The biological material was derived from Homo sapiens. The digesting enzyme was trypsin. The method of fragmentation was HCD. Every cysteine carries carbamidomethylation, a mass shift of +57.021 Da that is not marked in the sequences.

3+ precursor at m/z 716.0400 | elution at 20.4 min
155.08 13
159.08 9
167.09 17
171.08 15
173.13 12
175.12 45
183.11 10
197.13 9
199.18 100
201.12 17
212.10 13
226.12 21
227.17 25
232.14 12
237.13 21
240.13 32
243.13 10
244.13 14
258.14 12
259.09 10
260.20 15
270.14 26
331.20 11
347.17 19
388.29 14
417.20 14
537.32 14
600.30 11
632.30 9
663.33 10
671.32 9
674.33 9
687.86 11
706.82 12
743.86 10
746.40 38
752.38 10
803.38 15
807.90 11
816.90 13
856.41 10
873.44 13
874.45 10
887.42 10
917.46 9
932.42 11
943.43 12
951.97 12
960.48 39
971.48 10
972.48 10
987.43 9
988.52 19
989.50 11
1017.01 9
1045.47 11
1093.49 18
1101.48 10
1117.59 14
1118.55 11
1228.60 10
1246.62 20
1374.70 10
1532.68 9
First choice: IISSIEQ[Deamidated]KEENKGGEDKLK
Est. probability: 0.99
Competing matches: n/a
PTMs: deamidation on Q7; Elemental formula: C91H156N24O35; Calculated monoisotopic mass: 2145.1165 Da; Mass error: -8.5 ppm; Intensity explained: 41%; Backbone bonds with an ion: 12 of 18; Stretches of unproven order: N11-K12, G13-D16, L18-K19
What each peak is:
* 260.20 = y2
* 388.29 = y3
* 746.40 = y7
* 988.52 = y9
* 1117.59 = y10
* 1246.62 = y11
* 1374.70 = y12
* 687.86 = y12^2
* 752.38 = y13^2
* 816.90 = y14^2
* 873.44 = y15^2
* 960.48 = y17^2
* 1017.01 = y18^2
* 227.17 = b2
* 1228.60 = y11-H2O
* 743.86 = y13-NH3^2
* 807.90 = y14-H2O^2
* 951.97 = y17-NH3^2
* 199.18 = a2
* 417.20 = int SSIE